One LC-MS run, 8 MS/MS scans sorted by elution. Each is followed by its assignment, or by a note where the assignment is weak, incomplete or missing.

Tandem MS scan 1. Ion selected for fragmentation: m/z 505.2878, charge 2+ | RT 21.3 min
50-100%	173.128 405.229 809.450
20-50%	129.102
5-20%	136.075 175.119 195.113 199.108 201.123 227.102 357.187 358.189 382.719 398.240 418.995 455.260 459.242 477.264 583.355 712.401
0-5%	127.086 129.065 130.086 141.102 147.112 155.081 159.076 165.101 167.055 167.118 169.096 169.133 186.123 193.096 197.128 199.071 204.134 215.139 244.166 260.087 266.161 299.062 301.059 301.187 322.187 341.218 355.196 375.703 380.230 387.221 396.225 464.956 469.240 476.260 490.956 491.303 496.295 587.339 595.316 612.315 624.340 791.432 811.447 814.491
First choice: SLPEK[Carbamidomethyl]GPPK
Confidence: about even
Also possible: SLPEKGPPK[Carbamidomethyl] (less likely)
Fragment ions for the leading candidate: 147.112 [y(1)+], 244.166 [y(2)+], 341.218 [y(3)+], 398.240 [y(4)+], 583.355 [y(5)+], 712.401 [y(6)+], 809.450 [y(7)+], 405.229 [y(7)++], 201.123 [b(2)+], 129.102 [y(1)-H2O+], 130.086 [y(1)-NH3+], 380.230 [y(4)-H2O+], 396.225 [y(7)-H2O++], 173.128 [a(2)+], 127.086 [int GP-CO], 155.081 [int GP], 167.118 [int PP-CO], 195.113 [int PP], 199.108 [int PE-CO], 227.102 [int PE], 469.240 [int PEK[Carbamidomethyl]G]

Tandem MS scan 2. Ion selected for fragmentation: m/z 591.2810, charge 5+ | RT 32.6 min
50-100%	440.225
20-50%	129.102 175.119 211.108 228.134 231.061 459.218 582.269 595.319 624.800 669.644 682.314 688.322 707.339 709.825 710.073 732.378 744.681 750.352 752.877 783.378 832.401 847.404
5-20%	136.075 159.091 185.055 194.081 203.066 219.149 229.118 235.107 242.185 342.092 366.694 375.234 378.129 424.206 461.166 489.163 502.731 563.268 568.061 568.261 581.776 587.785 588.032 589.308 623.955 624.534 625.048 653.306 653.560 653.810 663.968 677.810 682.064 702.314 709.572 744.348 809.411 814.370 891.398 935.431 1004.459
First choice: VQDDFVEIHGK[Carboxymethyl]HNERQDDHGYISR
Confidence: more likely than not
Fragment ions: 175.119 [y(1)+], 375.234 [y(3)+], 595.319 [y(5)+], 732.378 [y(6)+], 366.694 [y(6)++], 847.404 [y(7)+], 424.206 [y(7)++], 688.322 [y(11)++], 459.218 [y(11)+++], 935.431 [y(15)++], 623.955 [y(15)+++], 669.644 [y(16)+++], 707.339 [y(17)+++], 750.352 [y(18)+++], 783.378 [y(19)+++], 832.401 [y(20)+++], 228.134 [b(2)+], 211.108 [b(2)-NH3+], 378.129 [int DDF], 136.075 [imm Y]

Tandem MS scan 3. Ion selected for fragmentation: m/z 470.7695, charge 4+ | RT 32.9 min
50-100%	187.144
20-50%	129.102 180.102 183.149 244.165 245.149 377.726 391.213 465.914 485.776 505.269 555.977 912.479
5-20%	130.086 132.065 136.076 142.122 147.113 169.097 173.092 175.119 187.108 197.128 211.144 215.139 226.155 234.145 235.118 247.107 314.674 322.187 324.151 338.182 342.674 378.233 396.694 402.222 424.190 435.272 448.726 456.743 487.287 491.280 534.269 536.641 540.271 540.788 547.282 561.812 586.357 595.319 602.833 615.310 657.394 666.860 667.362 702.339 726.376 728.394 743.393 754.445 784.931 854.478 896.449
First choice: TIPITREEK[Carboxymethyl]PAVTAAPK
Confidence: more likely than not
Fragment ions: 147.113 [y(1)+], 244.165 [y(2)+], 487.287 [y(5)+], 586.357 [y(6)+], 657.394 [y(7)+], 754.445 [y(8)+], 377.726 [y(8)++], 728.394 [y(13)++], 784.931 [y(14)++], 555.977 [y(15)+++], 215.139 [b(2)+], 129.102 [y(1)-H2O+], 130.086 [y(1)-NH3+], 226.155 [y(2)-H2O+], 197.128 [b(2)-H2O+], 187.144 [a(2)+], 726.376 [int PITREE]

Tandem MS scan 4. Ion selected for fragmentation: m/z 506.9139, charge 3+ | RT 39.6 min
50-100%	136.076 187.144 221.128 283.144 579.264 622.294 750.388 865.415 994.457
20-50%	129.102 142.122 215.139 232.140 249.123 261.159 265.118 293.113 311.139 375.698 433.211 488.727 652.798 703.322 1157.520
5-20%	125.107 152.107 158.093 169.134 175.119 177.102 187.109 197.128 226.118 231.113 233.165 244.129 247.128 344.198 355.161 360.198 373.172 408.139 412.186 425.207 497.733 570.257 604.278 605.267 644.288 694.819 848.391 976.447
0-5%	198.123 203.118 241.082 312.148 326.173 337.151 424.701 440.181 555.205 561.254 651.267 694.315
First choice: ITFYEDKN[Deamidated]FQGR
Confidence: highly likely
Fragment ions: 175.119 [y(1)+], 232.140 [y(2)+], 360.198 [y(3)+], 622.294 [y(5)+], 750.388 [y(6)+], 375.698 [y(6)++], 865.415 [y(7)+], 433.211 [y(7)++], 994.457 [y(8)+], 497.733 [y(8)++], 1157.520 [y(9)+], 579.264 [y(9)++], 652.798 [y(10)++], 703.322 [y(11)++], 215.139 [b(2)+], 158.093 [y(1)-NH3+], 605.267 [y(5)-NH3+], 848.391 [y(7)-NH3+], 424.701 [y(7)-NH3++], 976.447 [y(8)-H2O+], 488.727 [y(8)-H2O++], 570.257 [y(9)-H2O++], 694.315 [y(11)-H2O++], 197.128 [b(2)-H2O+], 344.198 [b(3)-H2O+], 187.144 [a(2)+], 221.128 [int TF-CO], 231.113 [int TF-H2O], 244.129 [int DK], 249.123 [int TF], 265.118 [int YE-CO], 283.144 [int FY-CO], 293.113 [int YE], 311.139 [int FY], 355.161 [int EDK-H2O], 373.172 [int EDK], 408.139 [int YED], 412.186 [int TFY], 440.181 [int FYE], 555.205 [int FYED], 136.076 [imm Y], 694.819 [y(11)-H2O++ 13C]

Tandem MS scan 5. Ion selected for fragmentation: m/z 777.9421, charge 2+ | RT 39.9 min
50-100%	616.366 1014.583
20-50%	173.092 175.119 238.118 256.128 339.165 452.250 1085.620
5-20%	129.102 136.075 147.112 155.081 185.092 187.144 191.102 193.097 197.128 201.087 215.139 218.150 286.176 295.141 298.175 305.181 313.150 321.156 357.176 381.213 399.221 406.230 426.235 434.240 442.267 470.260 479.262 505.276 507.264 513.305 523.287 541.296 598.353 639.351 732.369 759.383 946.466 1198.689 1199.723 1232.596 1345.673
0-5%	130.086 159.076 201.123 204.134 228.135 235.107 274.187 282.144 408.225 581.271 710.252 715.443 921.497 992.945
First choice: PGTTLAPTTVPITSAK
Confidence: almost certain
Fragment ions: 147.112 [y(1)+], 218.150 [y(2)+], 305.181 [y(3)+], 406.230 [y(4)+], 616.366 [y(6)+], 1014.583 [y(10)+], 1085.620 [y(11)+], 155.081 [b(2)+], 256.128 [b(3)+], 357.176 [b(4)+], 470.260 [b(5)+], 541.296 [b(6)+], 129.102 [y(1)-H2O+], 130.086 [y(1)-NH3+], 201.123 [y(2)-NH3+], 598.353 [y(6)-H2O+], 238.118 [b(3)-H2O+], 339.165 [b(4)-H2O+], 452.250 [b(5)-H2O+], 523.287 [b(6)-H2O+], 921.497 [b(10)-H2O+], 228.135 [a(3)+], 442.267 [a(5)+], 513.305 [a(6)+], 159.076 [int GT], 187.144 [int TL-CO], 197.128 [int VP], 215.139 [int TL], 286.176 [int TLA], 298.175 [int TVP], 399.221 [int PTTV]

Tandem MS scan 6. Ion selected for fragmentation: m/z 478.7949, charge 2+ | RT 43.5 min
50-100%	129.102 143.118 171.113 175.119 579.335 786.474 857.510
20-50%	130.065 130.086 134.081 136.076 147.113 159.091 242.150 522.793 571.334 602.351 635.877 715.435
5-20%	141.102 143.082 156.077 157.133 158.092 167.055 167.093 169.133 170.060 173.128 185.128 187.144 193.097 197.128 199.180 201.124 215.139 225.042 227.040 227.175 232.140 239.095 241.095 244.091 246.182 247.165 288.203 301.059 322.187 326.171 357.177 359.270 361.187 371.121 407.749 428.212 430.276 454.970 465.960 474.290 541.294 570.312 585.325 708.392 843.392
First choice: VAALQN[Deamidated]LVK
Confidence: almost certain
Fragment ions: 147.113 [y(1)+], 246.182 [y(2)+], 359.270 [y(3)+], 474.290 [y(4)+], 602.351 [y(5)+], 715.435 [y(6)+], 786.474 [y(7)+], 857.510 [y(8)+], 171.113 [b(2)+], 242.150 [b(3)+], 129.102 [y(1)-H2O+], 130.086 [y(1)-NH3+], 585.325 [y(5)-NH3+], 143.118 [a(2)+], 357.177 [int LQN[Deamidated]], 428.212 [int ALQN[Deamidated]]

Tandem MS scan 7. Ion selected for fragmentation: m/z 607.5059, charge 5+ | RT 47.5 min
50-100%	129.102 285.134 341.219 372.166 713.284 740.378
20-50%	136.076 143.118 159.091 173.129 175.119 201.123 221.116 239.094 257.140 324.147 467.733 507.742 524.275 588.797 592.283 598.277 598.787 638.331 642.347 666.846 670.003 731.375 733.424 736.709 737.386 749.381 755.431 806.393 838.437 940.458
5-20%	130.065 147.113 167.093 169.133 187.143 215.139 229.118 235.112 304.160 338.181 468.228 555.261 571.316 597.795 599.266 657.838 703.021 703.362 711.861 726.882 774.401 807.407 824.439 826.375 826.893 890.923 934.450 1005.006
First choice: HFSPEDLTVKVQDDFVEIH[Carbamidomethyl]GKHNER
Confidence: more likely than not
Fragment ions: 175.119 [y(1)+], 304.160 [y(2)+], 555.261 [y(4)+], 740.378 [y(6)+], 934.450 [y(7)+], 467.733 [y(7)++], 524.275 [y(8)++], 588.797 [y(9)++], 638.331 [y(10)++], 711.861 [y(11)++], 826.893 [y(13)++], 890.923 [y(14)++], 940.458 [y(15)++], 670.003 [y(16)+++], 703.021 [y(17)+++], 736.709 [y(18)+++], 774.401 [y(19)+++], 285.134 [b(2)+], 372.166 [b(3)+], 235.112 [b(4)++], 713.284 [b(6)+], 826.375 [b(7)+], 806.393 [b(14)++], 703.362 [y(11)-NH3++], 257.140 [a(2)+], 173.129 [int TV-CO], 187.143 [int LT-CO], 201.123 [int TV], 215.139 [int LT], 229.118 [int DL]

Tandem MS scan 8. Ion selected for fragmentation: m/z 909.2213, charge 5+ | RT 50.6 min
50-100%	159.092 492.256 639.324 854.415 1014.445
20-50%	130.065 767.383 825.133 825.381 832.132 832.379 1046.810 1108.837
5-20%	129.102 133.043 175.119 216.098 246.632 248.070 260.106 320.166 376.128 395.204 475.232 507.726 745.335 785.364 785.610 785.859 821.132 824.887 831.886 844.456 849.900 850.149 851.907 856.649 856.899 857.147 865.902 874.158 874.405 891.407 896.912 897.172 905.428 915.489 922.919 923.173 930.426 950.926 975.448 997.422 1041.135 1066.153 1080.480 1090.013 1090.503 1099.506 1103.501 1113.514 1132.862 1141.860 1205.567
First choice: KGELSDDYPSLQAM[Carbamidomethyl]GWEGNEVGSFHVHSGAWVC[Carbamidomethyl]SQFPGYR
Confidence: less likely
Also possible: KGELSDDYPSLQAMGWEGNEVGSFHVH[Carbamidomethyl]SGAWVC[Carbamidomethyl]SQFPGYR (less likely); KGELSDDYPSLQAMGWEGNEVGSFH[Carbamidomethyl]VHSGAWVC[Carbamidomethyl]SQFPGYR (less likely)
Fragment ions for the leading candidate: 175.119 [y(1)+], 395.204 [y(3)+], 492.256 [y(4)+], 246.632 [y(4)++], 639.324 [y(5)+], 320.166 [y(5)++], 767.383 [y(6)+], 854.415 [y(7)+], 1014.445 [y(8)+], 507.726 [y(8)++], 1113.514 [y(9)+], 745.335 [b(7)+], 1205.567 [b(11)+], 825.381 [b(15)++], 475.232 [y(4)-NH3+], 997.422 [y(8)-NH3+], 216.098 [int SQ], 248.070 [int C[Carbamidomethyl]S], 260.106 [int AM[Carbamidomethyl]], 376.128 [int C[Carbamidomethyl]SQ], 133.043 [imm C(cam)], 159.092 [imm W]

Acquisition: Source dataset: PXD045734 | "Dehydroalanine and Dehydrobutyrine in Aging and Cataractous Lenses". Material from Homo sapiens was analysed. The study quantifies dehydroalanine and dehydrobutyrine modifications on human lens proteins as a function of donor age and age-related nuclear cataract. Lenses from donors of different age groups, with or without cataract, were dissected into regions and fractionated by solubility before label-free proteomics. Sample details: material: lens fiber cells; extract: urea-insoluble fraction; lens region: cortex. The digesting enzyme was trypsin. Spectra were recorded on Q Exactive using HCD fragmentation.